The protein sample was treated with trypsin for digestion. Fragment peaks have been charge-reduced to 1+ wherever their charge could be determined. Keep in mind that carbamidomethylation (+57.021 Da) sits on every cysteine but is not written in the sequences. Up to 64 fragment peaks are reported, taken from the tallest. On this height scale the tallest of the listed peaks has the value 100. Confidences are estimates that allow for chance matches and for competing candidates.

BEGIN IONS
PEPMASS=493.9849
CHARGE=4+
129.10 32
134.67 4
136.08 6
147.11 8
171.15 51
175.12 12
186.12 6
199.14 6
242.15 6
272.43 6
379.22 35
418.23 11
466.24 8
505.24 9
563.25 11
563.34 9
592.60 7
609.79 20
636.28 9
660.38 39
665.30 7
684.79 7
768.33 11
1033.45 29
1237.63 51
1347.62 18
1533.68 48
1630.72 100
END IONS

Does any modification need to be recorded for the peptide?
No, there is none to report.

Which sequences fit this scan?
VVSGPGEEGKPYHMSQDR [very strong]

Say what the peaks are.
136.08 = imm. Y, 171.15 = a2, 175.12 = y1, 186.12 = internal GK, 199.14 = b2, 505.24 = y4, 563.25 = y15^3, 609.79 = y10^2, 636.28 = y5, 665.30 = y11-H2O^2, 1033.45 = y8, 1347.62 = y11, 1533.68 = y13, 1630.72 = y14

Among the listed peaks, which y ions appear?
y1, y4, y5, y8, y10, y11, y13, y14 and y15.

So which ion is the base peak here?
m/z 1630.72 is identified as y14, representing the last 14 residues (PGEEGKPYHMSQDR), charge 1+.